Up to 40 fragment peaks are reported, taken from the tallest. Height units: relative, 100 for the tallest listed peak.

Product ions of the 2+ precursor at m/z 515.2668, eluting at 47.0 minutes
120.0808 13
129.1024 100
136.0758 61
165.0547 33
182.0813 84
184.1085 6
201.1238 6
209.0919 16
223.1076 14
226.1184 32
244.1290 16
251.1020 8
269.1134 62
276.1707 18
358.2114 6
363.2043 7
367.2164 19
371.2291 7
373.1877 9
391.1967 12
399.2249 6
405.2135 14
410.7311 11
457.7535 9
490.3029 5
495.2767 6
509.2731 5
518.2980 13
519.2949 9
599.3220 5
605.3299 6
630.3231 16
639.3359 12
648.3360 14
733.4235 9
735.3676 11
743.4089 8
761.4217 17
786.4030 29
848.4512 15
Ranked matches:
1. DKFKEISY, 99%
PTMs: none | Formula: C48H72N10O15 | Bonds covered: 7 of 7 | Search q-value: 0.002 | Source protein: DnaJ homolog subfamily A member 2-like (LOC113501015, A0A7E5WAV9) | Protein positions: 42-49 | Organism: Trichoplusia ni | Observed mass: 1028.519 Da | Cleavage: one end was not made by the enzyme
Fragment annotation: 120.0808 immonium F, 136.0758 immonium Y, 182.0813 y1, 201.1238 int(IS), 226.1184 b2-H2O, 244.1290 b2, 251.1020 y2-H2O, 269.1134 y2, 276.1707 int(KF), 363.2043 a3, 371.2291 int(KEI), 373.1877 b3-H2O, 391.1967 b3, 405.2135 int(FKE), 457.7535 y7(2+), 518.2980 int(FKEI), 519.2949 b4, 630.3231 b5-H2O, 639.3359 y5, 648.3360 b5, 733.4235 a6, 743.4089 b6-H2O, 761.4217 b6, 786.4030 y6, 848.4512 b7

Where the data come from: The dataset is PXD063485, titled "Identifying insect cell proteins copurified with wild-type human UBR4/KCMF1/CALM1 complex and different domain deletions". The sample under study is from Trichoplusia ni. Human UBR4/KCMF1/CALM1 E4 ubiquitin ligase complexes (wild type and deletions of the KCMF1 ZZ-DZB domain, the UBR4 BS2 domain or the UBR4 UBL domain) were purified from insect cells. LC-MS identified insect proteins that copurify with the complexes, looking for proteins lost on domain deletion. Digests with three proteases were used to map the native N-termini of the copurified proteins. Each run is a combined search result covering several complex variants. The sample: strain: High Five cells; material: purified recombinant human UBR4/KCMF1/CALM1 complex with copurified insect proteins; extract: HisTrap affinity and size-exclusion purification. Digestion of the proteins employed Asp-N. Which instrument and fragmentation? Orbitrap Exploris 480 and HCD.